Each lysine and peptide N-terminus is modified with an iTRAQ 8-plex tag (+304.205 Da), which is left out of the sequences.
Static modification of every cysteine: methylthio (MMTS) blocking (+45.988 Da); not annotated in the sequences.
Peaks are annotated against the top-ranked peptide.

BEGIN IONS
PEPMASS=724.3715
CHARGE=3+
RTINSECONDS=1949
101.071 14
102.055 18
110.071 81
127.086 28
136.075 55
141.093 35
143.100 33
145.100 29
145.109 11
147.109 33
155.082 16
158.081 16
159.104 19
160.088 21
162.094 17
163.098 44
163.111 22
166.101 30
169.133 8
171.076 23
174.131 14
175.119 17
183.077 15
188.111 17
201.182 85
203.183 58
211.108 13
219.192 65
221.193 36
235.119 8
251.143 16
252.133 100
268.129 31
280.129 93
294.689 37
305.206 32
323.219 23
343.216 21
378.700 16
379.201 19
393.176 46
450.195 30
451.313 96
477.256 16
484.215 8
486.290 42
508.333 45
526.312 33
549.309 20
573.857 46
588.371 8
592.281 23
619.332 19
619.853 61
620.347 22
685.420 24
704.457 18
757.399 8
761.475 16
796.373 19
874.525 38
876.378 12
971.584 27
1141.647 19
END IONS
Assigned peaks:
451.313,y1
110.071,imm. H
136.075,imm. Y
294.689,y2^2
685.420,y3
592.281,b3
343.216,y3^2
796.373,b5
477.256,b2
588.371,y2
Peptide call: GDN[Deamidated]GFYALNNDPHK (secure, 99%)
Chemical formula: C82[13C]14H143N25[15N]2O30 | Precursor mass error: +1.0 ppm | Share of listed intensity explained: 19% | Bond coverage: 6 of 13 | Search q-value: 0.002 | Source protein: Alpha-amylase (Amy2, A0A0V1FDS7) | Protein positions: 442-455

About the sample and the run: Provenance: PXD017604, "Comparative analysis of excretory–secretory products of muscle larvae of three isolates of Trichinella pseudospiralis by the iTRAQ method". The sample was prepared from Trichinella pseudospiralis. Protein digestion was performed with trypsin. Instrument used: Q Exactive.